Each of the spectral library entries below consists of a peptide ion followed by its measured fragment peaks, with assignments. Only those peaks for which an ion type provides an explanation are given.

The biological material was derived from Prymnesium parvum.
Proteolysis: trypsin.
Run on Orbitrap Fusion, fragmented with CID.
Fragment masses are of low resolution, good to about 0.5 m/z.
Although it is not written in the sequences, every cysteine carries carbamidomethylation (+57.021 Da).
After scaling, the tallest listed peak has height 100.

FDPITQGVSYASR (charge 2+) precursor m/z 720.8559
262.15	5	y2
333.12	3	y3
360.05	3	b3
445.24	3	a4
473.30	8	b4
496.21	7	y4
556.34	3	b5-H2O
574.32	7	b5
583.28	25	y5
589.83	100	y11++
682.41	5	y6
684.44	7	b6-H2O
702.47	23	b6
711.90	11	precursor-H2O++
739.39	20	y7
759.29	4	b7
858.38	11	b8
867.51	17	y8
945.49	3	b9
950.54	3	y9-H2O
968.52	31	y9
1081.55	2	y10
1178.63	6	y11
Confidence: secure, 99%

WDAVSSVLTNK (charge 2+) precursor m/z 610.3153
261.21	6	y2
285.14	23	b2-NH3
302.15	29	b2
355.14	5	b3-H2O
362.18	20	y3
373.19	37	b3
444.29	23	a4
455.24	7	b4-NH3
472.29	39	b4
473.31	8	b4 13C
475.23	25	y4
541.17	5	b5-H2O
559.26	6	b5
601.35	24	precursor-H2O++
661.53	22	y6
717.41	6	a7
748.47	100	y7
847.47	26	y8
918.59	50	y9
1033.53	12	y10
Confidence: secure, 99%

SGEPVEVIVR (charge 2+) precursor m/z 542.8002
175.09	4	y1
246.09	3	a3
274.11	45	b3
387.35	14	y3
406.23	66	y7++
470.24	7	b5
470.74	9	y8++
486.37	8	y4
533.86	8	precursor-H2O++
599.27	6	b6
615.42	11	y5
616.32	4	y5 13C
698.37	6	b7
699.34	2	b7 13C
714.45	3	y6
811.56	100	y7
812.56	46	y7 13C
910.50	4	b9
911.54	3	b9 13C
Confidence: secure, 99%

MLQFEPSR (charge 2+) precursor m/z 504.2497
175.11	8	y1
217.15	27	a2
245.18	23	b2
359.22	43	y3
373.19	51	b3
382.16	35	y6++
438.74	7	y7++
488.27	25	y4
492.33	7	a4
494.78	51	precursor-H2O++
520.22	6	b4
635.38	100	y5
636.33	12	y5 13C
649.41	25	b5
763.40	64	y6
876.47	7	y7
Confidence: secure, 99%